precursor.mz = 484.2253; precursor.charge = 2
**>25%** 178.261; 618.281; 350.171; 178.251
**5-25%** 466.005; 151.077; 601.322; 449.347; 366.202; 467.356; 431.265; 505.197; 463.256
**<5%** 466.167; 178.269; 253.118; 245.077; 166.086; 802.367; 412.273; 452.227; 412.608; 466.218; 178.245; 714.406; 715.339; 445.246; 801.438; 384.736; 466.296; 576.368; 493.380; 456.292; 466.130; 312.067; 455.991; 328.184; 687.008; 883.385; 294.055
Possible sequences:
  DEIM[+15.9949]LPSF [almost certain]
Calculated monoisotopic mass: 966.4368 Da
Mass error: -0.8 ppm
Explained intensity: 32%
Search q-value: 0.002
Source protein: Lymphocyte antigen 75 (LY75, O60449)
Precursor neutral mass: 966.436 Da
Order taken from the database: D1-E2, I3-M4
Fragment assignments: 618.28: b5 | 350.17: y3 | 505.20: b4 | 463.26: y4 | 253.12: y2 | 245.08: b2 | 166.09: y1 | 802.37: b7 | 452.23: p-CH4SO^2+ | 715.34: b6 | 445.25: y4-H2O

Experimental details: The analysed material came from Homo sapiens. Recorded for this sample: material: brain tumor tissue; clinical group: medulloblastoma; extract: HLA class I immunoprecipitation (W6/32). The peptides were analyzed without enzymatic digestion. Instrument and fragmentation method: Orbitrap Fusion Lumos, CID.